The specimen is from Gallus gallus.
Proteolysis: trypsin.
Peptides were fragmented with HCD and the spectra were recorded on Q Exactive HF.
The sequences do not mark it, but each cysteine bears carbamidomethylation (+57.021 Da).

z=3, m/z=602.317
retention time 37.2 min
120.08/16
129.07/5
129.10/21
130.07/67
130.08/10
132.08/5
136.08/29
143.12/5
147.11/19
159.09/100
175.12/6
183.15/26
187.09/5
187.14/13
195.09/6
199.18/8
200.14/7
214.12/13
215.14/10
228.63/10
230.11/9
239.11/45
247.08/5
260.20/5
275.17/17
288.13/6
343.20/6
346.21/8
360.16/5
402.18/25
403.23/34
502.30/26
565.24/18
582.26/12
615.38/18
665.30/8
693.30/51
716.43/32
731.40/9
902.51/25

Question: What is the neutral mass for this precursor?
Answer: Multiplying (m/z − 1.00728) by 3 gives a neutral mass of 1803.929 Da.

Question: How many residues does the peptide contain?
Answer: The peptide is 16 residues long.

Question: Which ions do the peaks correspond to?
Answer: y_1 +K = 147.11; y_3 +GA = 275.17; y_4 +A = 346.21; y_5 +G = 403.23; y_6 +V = 502.30; y_7 +L = 615.38; y_8 +T = 716.43; y_9 +W = 902.51; b_2 +TH = 239.11; b_3 +Y = 402.18; b_4 +Y = 565.24; b_5 +Q = 693.30; y_1-H2O = 129.10; y_1-NH3 = 130.08; y_2-H2O = 200.14; a_5 = 665.30; internal-GA = 129.07; internal-TL-CO = 187.14; internal-TL = 215.14; internal-WT = 288.13; imm. Y = 136.08; imm. W = 159.09

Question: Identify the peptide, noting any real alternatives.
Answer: THYYQPLWTLVGAGAK, very high

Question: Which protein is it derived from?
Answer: Sulfide:quinone oxidoreductase, mitochondrial (SQOR, A0A8V0YSC1), residues 79 to 94.

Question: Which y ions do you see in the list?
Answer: y1, y3, y4, y5, y6, y7, y8 and y9.

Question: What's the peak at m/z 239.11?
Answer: m/z 239.11 is labelled b_2, which refers to the first 2 residues (TH), charge 1+.

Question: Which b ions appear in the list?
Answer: b2, b3, b4 and b5.